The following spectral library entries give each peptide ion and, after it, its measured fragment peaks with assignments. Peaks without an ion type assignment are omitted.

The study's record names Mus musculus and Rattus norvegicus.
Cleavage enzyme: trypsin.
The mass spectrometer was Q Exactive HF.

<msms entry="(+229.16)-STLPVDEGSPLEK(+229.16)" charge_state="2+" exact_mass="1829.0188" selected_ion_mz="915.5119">
<mz>169.132 183.148 197.127 211.143 230.169 245.075 289.205 312.153 317.200 340.185 376.273 390.252 400.237 418.247 441.194 487.304 503.336 505.315 513.319 531.331 628.382 715.451 727.451 842.477 859.504 906.506 970.535 971.521 988.544 1028.543 1103.573 1115.574 1299.692 1412.779 1454.748 1513.819</mz>
<intensity>111 82 30 59 999 58 204 146 546 27 295 326 139 657 21 84 289 160 69 721 24 326 93 326 105 229 56 109 258 28 120 99 618 35 73 31</intensity>
<ann>"PV-CO internal" "LP-CO internal" "PV internal" "LP internal" "intact tag" "DE internal" "a1+" "PVD internal" "b1+" "PLE internal" "y1+" "a2+" "b2-H2O+" "b2+" "PVDE internal" "y2-H2O+" "a3+" "y2+" "b3-H2O+" "b3+" "b4+" "y4+" "b5+" "b6+" "y6+" "precursor-H2O++" "y7-H2O+" "b7+" "y7+" "b8+" "y8+" "b9+" "y10+" "y11+" "b12+" "y12+"</ann>
</msms>
Confidence: confident, 99%

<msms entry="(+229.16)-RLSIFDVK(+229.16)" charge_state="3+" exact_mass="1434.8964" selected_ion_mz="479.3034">
<mz>112.086 120.080 193.638 230.169 263.100 284.690 293.695 350.236 376.273 386.268 423.771 473.300 473.634 475.341 481.284 482.326 569.357 590.370 671.471 682.440 699.469 737.433 961.560</mz>
<intensity>27 999 240 609 48 43 223 43 704 144 80 63 67 868 896 307 519 381 53 315 82 222 217</intensity>
<ann>"R-NH3 immonium" "F immonium" "b1++" "intact tag" "FD internal" "b3-H2O++" "b3++" "b4++" "y1+" "b1+" "b5++" "precursor-H2O+++" "precursor-H2O+++ isotope" "y2+" "b6++" "b2-NH3+" "b3-NH3+" "y3+" "a4+" "b4-NH3+" "b4+" "y4+" "b6+"</ann>
</msms>
Confidence: confident, 99%

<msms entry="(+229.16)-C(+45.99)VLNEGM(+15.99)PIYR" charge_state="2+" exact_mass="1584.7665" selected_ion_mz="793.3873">
<mz>112.086 136.075 158.092 175.118 230.169 321.153 351.170 379.165 450.239 478.232 531.289 548.315 591.318 705.358 761.387 784.383 834.403 891.419 931.456 974.458 1038.453 1044.540 1184.591</mz>
<intensity>16 73 49 134 322 66 80 129 56 103 35 41 64 49 999 13 26 28 24 27 14 31 16</intensity>
<ann>"R-NH3 immonium" "Y immonium" "y1-NH3+" "y1+" "intact tag" "y2-NH3+" "a1+" "b1+" "a2+" "b2+" "y4-NH3+" "y4+" "b3+" "b4+" "precursor-CH4SO++" "precursor-H2O++" "b5+" "b6+" "y8-CH4SO+" "b7-CH4SO+" "b7+" "y9-CH4SO+" "b9-CH4SO+"</ann>
</msms>
Confidence: confident, 99%

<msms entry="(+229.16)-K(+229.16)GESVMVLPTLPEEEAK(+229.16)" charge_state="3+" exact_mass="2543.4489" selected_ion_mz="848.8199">
<mz>171.112 181.096 199.106 227.101 230.169 294.179 312.190 356.142 376.273 387.247 430.763 447.310 466.249 480.296 522.788 545.817 576.354 595.351 621.839 651.893 678.381 705.394 741.938 750.943 773.487 798.482 832.529 834.435 860.519 931.488 931.589 959.586 1044.574 1090.632 1145.626 1189.696 1242.671 1274.791 1302.773 1500.872</mz>
<intensity>38 139 207 93 490 122 35 84 384 136 299 155 263 229 48 512 115 925 91 962 45 111 163 188 105 115 38 38 109 999 120 110 77 84 35 193 462 32 222 37</intensity>
<ann>"PT-CO internal" "PT-H2O internal" "PT internal" "PE internal" "intact tag" "LPT-H2O internal" "LPT internal" "PEE internal" "y1+" "b3++" "b4++" "y2+" "y6++" "b5++" "y7++" "b6++" "y3+" "b7++" "y9++" "b8++" "y10++" "y4+" "b10-H2O++" "b10++" "b3+" "b11-H2O++" "a4+" "y5+" "b4+" "y6+" "a5+" "b5+" "y7+" "b6+" "y8+" "b7+" "y9+" "a8+" "b8+" "b10+"</ann>
</msms>
Confidence: confident, 99%

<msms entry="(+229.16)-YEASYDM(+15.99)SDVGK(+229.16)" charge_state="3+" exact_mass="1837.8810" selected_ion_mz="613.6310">
<mz>136.075 203.065 217.063 223.106 230.169 235.073 251.101 263.068 266.684 279.096 332.088 350.099 365.236 366.127 376.273 393.231 426.131 433.294 494.278 522.274 532.362 565.316 593.309 647.388 652.344 662.330 680.341 716.408 734.419 815.408 825.394 843.404 958.430 1243.523 1307.533</mz>
<intensity>389 11 10 50 489 35 20 108 13 57 10 36 67 35 163 175 45 999 87 316 331 52 242 203 73 127 372 34 138 68 58 150 350 14 32</intensity>
<ann>"Y immonium" "SD internal" "M(+15.99)S-H2O internal" "SY-CO internal" "intact tag" "M(+15.99)S internal" "SY internal" "DM(+15.99) internal" "y3++" "YD internal" "DM(+15.99)S-H2O internal" "DM(+15.99)S internal" "a1+" "SYD internal" "y1+" "b1+" "YDM(+15.99) internal" "y2+" "a2+" "b2+" "y3+" "a3+" "b3+" "y4+" "a4+" "b4-H2O+" "b4+" "y5-H2O+" "y5+" "a5+" "b5-H2O+" "b5+" "b6+" "b9-CH4SO+" "b9+"</ann>
</msms>
Confidence: confident, 99%